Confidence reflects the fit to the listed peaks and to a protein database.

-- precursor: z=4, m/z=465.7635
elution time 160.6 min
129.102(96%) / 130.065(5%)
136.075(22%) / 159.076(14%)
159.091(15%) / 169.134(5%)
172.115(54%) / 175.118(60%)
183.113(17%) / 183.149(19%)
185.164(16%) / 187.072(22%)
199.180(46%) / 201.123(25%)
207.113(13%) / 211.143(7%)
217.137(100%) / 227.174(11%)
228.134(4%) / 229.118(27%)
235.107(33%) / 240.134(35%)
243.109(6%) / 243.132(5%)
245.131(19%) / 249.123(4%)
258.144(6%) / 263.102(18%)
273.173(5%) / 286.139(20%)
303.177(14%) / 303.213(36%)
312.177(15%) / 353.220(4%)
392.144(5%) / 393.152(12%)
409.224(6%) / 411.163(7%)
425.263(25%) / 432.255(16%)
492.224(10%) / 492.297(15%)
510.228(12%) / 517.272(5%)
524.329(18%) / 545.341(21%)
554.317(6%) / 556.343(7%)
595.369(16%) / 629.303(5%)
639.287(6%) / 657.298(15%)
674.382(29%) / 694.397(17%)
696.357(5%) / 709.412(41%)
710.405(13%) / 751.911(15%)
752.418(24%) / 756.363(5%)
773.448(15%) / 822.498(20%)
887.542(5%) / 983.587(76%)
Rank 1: MLLDFEKPLVELEKR
Certainty: 99%
Other contenders: -
Modifications: none; Molecular formula: C85H142N20O24S; Monoisotopic mass: 1859.0227 Da; Precursor error: +1.2 ppm; Cleavages seen: 11 of 14; Measured neutral mass: 1859.025 Da
Peak annotations: 175.118 -> y1+, 217.137 -> a2+, 245.131 -> b2+, 273.173 -> y4++, 303.213 -> y2+, 392.144 -> DFE internal, 432.255 -> y3+, 492.297 -> y8++, 545.341 -> y4+, 556.343 -> y9++, 674.382 -> y5+, 694.397 -> y11++, 751.911 -> y12++, 752.418 -> y12++ M+1, 773.448 -> y6+, 983.587 -> y8+

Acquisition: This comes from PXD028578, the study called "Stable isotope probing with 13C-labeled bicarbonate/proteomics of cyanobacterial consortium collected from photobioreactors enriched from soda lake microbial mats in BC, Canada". Sample details: organism: cyanobacterial consortium (Candidatus Phormidium alkaliphilum with heterotrophic bacteria); material: cell pellet; treatment: 13C-bicarbonate (2% 13C); setting: stirred photobioreactor, 16:8 h light:dark. Proteolysis: trypsin. Measured on Q Exactive (HCD).